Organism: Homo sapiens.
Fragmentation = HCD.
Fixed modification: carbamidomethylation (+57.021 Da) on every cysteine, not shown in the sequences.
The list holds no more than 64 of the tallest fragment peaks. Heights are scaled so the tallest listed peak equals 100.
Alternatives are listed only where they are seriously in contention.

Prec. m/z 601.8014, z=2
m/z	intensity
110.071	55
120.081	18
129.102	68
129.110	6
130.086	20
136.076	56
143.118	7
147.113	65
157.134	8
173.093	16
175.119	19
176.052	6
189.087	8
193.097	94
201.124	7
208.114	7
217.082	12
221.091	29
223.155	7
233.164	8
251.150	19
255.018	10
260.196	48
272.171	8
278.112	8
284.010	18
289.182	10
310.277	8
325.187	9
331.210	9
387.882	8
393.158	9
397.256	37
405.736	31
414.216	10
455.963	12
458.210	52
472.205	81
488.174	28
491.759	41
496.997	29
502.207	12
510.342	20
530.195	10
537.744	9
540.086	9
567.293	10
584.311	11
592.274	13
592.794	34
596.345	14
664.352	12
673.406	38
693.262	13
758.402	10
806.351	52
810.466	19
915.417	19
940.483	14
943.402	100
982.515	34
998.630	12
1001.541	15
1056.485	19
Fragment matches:
147.113: y1 +K
260.196: y2 +I
397.256: y3 +H
510.342: y4 +I
673.406: y5 +Y
810.466: y6 +H
405.736: y6(2+)
982.515: y8 +GD
491.759: y8(2+)
221.091: b2 +GY
278.112: b3 +G
530.195: b5 +DH
693.262: b6 +Y
806.351: b7 +I
943.402: b8 +H
472.205: b8(2+)
1056.485: b9 +I
129.102: y1-H2O
130.086: y1-NH3
193.097: a2
502.207: a5
592.794: p-H2O(2+)
223.155: internal IH-CO
251.150: internal IH
414.216: internal HYI
110.071: imm H
136.076: imm Y
Likeliest peptide: GYGDHYIHIK 99%
Modifications: none; Elemental formula: C56H79N15O15; Monoisotopic mass: 1201.5880 Da; Error: +0.2 ppm; Cleavages seen: 8 of 9; Stretches of unproven order: G1-Y2